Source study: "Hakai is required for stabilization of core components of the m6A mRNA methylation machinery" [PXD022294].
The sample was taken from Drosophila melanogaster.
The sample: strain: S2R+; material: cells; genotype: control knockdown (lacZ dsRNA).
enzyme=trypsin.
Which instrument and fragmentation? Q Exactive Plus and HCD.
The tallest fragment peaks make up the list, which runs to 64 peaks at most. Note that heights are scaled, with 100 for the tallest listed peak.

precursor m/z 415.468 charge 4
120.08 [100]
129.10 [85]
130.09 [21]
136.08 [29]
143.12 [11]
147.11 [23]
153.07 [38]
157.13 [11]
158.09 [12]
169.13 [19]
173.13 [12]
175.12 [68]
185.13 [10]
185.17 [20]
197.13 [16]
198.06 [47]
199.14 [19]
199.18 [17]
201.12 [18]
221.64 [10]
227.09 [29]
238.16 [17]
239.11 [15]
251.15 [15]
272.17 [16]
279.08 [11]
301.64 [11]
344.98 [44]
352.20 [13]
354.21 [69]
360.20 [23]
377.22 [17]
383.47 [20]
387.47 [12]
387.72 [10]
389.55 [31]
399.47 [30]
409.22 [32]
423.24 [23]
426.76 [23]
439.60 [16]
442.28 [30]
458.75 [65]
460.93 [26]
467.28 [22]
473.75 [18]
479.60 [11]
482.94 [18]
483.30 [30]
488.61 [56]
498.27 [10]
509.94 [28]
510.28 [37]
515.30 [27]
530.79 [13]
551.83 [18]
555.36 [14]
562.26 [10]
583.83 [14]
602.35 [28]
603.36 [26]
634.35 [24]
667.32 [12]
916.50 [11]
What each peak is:
147.11	y1 +K
562.26	y6
409.22	y8 2+ +VR
916.50	y9 +V
458.75	y9 2+
515.30	y10 2+ +L
583.83	y11 2+ +H
389.55	y11 3+
634.35	y12 2+ +T
423.24	y12 3+
460.93	y13 3+ +L
279.08	b2 +M[+15.9949]M
129.10	y1-H2O
130.09	y1-NH3
498.27	y6-CH4SO
377.22	y8-CH4SO 2+
426.76	y9-CH4SO 2+
483.30	y10-CH4SO 2+
551.83	y11-CH4SO 2+
602.35	y12-CH4SO 2+
399.47	prec-CH4SO 4+
Peptide: M[+15.9949]MLTHLVVRPGM[+15.9949]GGK, low, 55%; alternatively MM[+15.9949]LTHLVVRPGM[+15.9949]GGK, low, 45%
The site of the modification is ambiguous.
Neutral mass: 1657.843 Da